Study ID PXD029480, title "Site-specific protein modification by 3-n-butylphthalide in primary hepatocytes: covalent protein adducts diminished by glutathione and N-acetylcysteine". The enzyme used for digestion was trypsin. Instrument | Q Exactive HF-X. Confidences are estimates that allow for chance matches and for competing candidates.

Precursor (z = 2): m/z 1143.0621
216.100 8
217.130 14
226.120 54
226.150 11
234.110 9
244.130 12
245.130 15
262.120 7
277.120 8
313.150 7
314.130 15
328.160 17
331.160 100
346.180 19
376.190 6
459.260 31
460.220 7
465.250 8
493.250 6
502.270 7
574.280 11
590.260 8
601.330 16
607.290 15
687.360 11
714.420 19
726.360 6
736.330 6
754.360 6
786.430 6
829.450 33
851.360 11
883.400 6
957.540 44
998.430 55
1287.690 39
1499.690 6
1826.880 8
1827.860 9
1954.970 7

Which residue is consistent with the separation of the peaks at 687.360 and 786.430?
Gap 99.070: valine (V), residue mass 99.068.

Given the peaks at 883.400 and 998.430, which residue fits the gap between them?
For a gap of 115.030, the match is aspartate (D), with residue mass 115.027.

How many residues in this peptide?
A total of 19 residues.

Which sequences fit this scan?
FPTFNFEDPKFEVLDKPQS
P(correct): 99%
Not ruled out: none in contention

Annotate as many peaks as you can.
* 216.100 = y2-H2O
* 217.130 = a2
* 226.120 = internal-PQ
* 234.110 = y2
* 244.130 = internal-DK
* 245.130 = b2
* 262.120 = internal-FN
* 277.120 = internal-FE
* 313.150 = y3-H2O
* 314.130 = y3-NH3
* 328.160 = b3-H2O
* 331.160 = y3
* 346.180 = b3
* 376.190 = internal-FEV
* 459.260 = y4
* 460.220 = internal-PTFN
* 465.250 = a4
* 493.250 = b4
* 502.270 = internal-PKFE
* 574.280 = y5
* 590.260 = b5-NH3
* 607.290 = b5
* 687.360 = y6
* 714.420 = internal-PKFEVL
* 726.360 = a6
* 736.330 = internal-PTFNFE
* 754.360 = b6
* 786.430 = y7
* 883.400 = b7
* 998.430 = b8
* 1287.690 = y11
* 1499.690 = b12
* 1826.880 = b15
* 1954.970 = b16

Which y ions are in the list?
y2, y3, y4, y5, y6, y7 and y11.

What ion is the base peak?
At m/z 331.160: y3, corresponding to the last 3 residues (PQS), charge 1+.